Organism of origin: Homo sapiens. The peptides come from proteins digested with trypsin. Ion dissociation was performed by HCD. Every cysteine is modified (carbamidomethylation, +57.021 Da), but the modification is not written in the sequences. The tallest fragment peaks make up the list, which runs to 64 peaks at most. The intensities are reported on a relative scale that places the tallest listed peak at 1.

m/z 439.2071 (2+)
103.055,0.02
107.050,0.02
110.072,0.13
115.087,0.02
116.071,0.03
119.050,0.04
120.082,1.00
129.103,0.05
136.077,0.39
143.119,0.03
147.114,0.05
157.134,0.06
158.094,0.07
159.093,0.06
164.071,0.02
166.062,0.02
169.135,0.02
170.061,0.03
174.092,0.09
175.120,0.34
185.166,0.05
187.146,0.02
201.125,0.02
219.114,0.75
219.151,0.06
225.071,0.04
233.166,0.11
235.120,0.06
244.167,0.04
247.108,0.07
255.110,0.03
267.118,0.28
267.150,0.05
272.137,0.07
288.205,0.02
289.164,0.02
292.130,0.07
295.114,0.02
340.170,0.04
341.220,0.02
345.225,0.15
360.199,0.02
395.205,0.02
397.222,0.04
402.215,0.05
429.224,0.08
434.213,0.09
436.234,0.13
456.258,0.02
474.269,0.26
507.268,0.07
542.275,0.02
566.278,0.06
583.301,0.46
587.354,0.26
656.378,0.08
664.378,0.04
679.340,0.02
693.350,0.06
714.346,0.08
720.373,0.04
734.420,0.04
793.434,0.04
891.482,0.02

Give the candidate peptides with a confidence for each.
- YMFFNR (prob. 99%)

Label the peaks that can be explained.
120.082 [imm F], 583.301 [y4], 136.077 [imm Y], 175.120 [y1], 267.118 [a2], 436.234 [y3], 714.346 [y5], 158.094 [y1-NH3], 272.137 [y2-NH3], 566.278 [y4-NH3], 295.114 [b2], 289.164 [y2]